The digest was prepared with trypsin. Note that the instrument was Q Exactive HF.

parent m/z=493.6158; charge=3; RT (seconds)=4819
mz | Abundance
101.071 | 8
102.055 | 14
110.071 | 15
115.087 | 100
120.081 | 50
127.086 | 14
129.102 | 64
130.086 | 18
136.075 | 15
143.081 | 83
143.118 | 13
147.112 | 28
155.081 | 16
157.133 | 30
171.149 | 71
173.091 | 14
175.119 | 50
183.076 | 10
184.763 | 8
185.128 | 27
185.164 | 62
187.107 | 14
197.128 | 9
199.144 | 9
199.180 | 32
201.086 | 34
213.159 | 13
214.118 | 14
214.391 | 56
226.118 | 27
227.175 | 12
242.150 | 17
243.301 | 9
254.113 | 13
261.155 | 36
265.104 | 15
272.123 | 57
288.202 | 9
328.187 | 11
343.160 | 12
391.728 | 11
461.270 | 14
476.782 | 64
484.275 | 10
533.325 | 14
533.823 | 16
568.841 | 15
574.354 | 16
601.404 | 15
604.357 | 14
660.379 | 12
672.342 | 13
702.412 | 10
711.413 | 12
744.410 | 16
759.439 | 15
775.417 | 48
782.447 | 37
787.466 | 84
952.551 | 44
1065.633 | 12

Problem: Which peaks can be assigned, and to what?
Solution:
102.055  Imm-E
110.071  Imm-H
115.087  a(2)
129.102  y(1)-H2O
130.086  y(1)-NH3
143.081  b(2)
147.112  y(1)
242.150  internal ALG
254.113  b(3)-H2O
261.155  y(2)
272.123  b(3)
343.160  b(4)
391.728  y(7)++
461.270  y(4)
476.782  y(9)++
533.325  y(10)++
533.823  y(10)++ isotope
568.841  y(11)++
574.354  y(5)
604.357  y(12)++
711.413  y(6)
782.447  y(7)
952.551  y(9)
1065.633  y(10)

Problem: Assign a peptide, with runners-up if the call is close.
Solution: AAEAALGLAHITVNK
Certainty: 99%
Alternative assignments: none in contention

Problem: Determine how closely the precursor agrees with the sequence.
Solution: theoretical_mz=493.6157; error=+0.2 ppm.

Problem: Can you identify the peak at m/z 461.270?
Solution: The peak at m/z 461.270 is y(4): the last 4 residues (TVNK), charge 1+.

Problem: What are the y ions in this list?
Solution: y1, y2, y4, y5, y6, y7, y9, y10, y11 and y12.

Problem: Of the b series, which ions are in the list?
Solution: b2, b3 and b4.